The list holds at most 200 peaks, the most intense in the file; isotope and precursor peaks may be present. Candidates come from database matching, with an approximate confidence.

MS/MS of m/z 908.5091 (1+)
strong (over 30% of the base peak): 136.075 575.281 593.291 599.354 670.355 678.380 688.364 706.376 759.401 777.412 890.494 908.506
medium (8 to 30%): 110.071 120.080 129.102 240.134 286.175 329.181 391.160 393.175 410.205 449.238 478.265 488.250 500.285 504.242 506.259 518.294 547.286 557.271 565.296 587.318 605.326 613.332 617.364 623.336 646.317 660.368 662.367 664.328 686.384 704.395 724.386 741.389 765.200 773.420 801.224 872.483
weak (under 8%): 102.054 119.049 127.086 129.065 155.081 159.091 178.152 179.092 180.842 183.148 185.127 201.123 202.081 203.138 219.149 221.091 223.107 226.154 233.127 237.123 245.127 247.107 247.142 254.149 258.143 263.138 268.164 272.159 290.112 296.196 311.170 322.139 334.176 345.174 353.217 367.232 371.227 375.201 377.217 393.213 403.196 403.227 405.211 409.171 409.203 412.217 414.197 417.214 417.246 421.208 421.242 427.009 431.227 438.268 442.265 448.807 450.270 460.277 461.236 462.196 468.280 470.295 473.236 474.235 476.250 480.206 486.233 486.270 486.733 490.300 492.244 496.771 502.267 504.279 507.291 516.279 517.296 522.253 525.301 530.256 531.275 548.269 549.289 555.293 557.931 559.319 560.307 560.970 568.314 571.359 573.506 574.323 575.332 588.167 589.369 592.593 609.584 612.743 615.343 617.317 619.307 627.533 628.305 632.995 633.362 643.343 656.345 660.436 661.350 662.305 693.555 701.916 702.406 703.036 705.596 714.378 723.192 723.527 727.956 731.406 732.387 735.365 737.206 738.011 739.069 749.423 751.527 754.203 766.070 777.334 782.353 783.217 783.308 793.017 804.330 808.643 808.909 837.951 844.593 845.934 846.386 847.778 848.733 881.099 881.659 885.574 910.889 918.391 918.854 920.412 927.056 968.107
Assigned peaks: 203.138 y_2 | 460.277 y_5 | 623.336 y_6 | 724.386 y_7 | 185.127 b_2 | 286.175 b_3 | 449.238 b_4 | 506.259 b_5 | 593.291 b_6 | 706.376 b_7 | 777.412 b_8 | 442.265 y_5-H2O | 605.326 y_6-H2O | 431.227 b_4-H2O | 488.250 b_5-H2O | 575.281 b_6-H2O | 688.364 b_7-H2O | 759.401 b_8-H2O | 421.242 a_4 | 478.265 a_5 | 565.296 a_6 | 678.380 a_7 | 890.494 prec-H2O | 908.506 prec | 240.134 int. GSI-H2O | 254.149 int. SIA-H2O | 258.143 int. GSI | 272.159 int. SIA | 322.139 int. TYG | 329.181 int. GSIA | 393.175 int. ATYG | 409.171 int. TYGS | 421.208 int. YGSI | 136.075 Imm-Y
Candidate peptides:
- LATYGSIAL (confidence 0.99)
Cleavages seen: 7 of 8
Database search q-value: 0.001
Protein: ATP synthase F(0) complex subunit k, mitochondrial (ATP5MK, Q96IX5)
Observed mass: 907.502 Da

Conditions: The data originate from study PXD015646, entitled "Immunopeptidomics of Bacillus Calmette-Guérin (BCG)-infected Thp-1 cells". Recorded for this sample: organism: Homo sapiens infected with Mycobacterium bovis BCG; strain: THP-1; material: macrophage-like cells (PMA-differentiated); treatment: infection with BCG-GFP; extract: HLA class I-bound peptides (W6/32 immunoprecipitation); fraction: pooled even HPLC fractions. These peptides were analyzed without prior protease digestion. For these measurements the instrument was Orbitrap Fusion Lumos.